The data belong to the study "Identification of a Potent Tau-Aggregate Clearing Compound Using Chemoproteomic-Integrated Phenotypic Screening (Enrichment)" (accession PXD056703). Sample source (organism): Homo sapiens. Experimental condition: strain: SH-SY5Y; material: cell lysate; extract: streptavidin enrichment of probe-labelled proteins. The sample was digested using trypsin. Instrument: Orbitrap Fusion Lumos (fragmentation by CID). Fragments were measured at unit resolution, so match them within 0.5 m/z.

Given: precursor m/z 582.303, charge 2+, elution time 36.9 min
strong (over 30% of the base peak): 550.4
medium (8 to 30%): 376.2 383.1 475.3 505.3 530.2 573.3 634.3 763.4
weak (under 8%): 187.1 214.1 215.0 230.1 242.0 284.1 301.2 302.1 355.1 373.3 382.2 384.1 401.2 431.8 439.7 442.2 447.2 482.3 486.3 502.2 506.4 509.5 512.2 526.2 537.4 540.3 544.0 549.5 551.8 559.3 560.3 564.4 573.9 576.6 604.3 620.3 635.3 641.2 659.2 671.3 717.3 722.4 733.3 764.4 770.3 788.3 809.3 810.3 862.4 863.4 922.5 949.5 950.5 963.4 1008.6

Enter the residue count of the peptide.
Residue count: 8.

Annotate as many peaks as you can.
376.2 → y1
505.3 → y2
634.3 → y3
763.4 → y4
382.2 → y4^2
862.4 → y5
431.8 → y5^2
949.5 → y6
475.3 → y6^2
215.0 → b2
401.2 → b4
530.2 → b5
659.2 → b6
788.3 → b7
284.1 → b3-H2O
383.1 → b4-H2O
512.2 → b5-H2O
641.2 → b6-H2O
770.3 → b7-H2O
573.3 → precursor-H2O^2
384.1 → b4-H2O M+1
506.4 → y2 M+1
635.3 → y3 M+1
764.4 → y4 M+1
863.4 → y5 M+1
950.5 → y6 M+1

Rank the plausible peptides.
* DVSVEEEK(+229.16)	99%

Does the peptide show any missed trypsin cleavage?
No.